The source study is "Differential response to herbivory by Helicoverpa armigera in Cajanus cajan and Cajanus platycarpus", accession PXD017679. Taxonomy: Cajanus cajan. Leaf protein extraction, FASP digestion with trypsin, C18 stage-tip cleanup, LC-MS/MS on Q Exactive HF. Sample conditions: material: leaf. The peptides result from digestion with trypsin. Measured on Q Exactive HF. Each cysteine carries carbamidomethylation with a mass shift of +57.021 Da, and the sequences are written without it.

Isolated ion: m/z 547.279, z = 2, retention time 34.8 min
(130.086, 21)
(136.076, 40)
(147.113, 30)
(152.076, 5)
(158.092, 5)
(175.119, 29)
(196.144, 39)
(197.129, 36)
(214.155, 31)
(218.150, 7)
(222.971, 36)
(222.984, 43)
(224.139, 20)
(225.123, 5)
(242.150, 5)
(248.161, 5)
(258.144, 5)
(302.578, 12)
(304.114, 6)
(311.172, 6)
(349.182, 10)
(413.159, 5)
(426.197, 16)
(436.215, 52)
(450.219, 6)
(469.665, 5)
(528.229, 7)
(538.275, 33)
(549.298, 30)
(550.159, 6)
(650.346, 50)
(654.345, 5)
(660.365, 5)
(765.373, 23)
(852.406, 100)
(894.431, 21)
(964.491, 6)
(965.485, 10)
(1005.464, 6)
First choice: QLSDTISSSR (0.99)
Modified residues: none | Chemical formula: C43H76N14O19 | Calculated mass: 1092.5411 Da | Backbone bonds with an ion: 8 of 9 | Source protein: Ribosomal RNA-processing protein 43 (KK1_047058, A0A151QPU2) | Residues: 108-117 | Order taken from the database: none
What each peak is: 158.09 [y(1)-17], 175.12 [y(1)], 214.16 [a(2)], 224.14 [b(2)-18], 225.12 [b(2)-17], 242.15 [b(2)], 304.11 [SDT internal], 311.17 [b(3)-18], 349.18 [y(3)], 426.20 [b(4)-18], 436.22 [y(4)], 528.23 [b(5)-17], 538.28 [p-18(2+)], 549.30 [y(5)], 650.35 [y(6)], 765.37 [y(7)], 852.41 [y(8)], 965.49 [y(9)]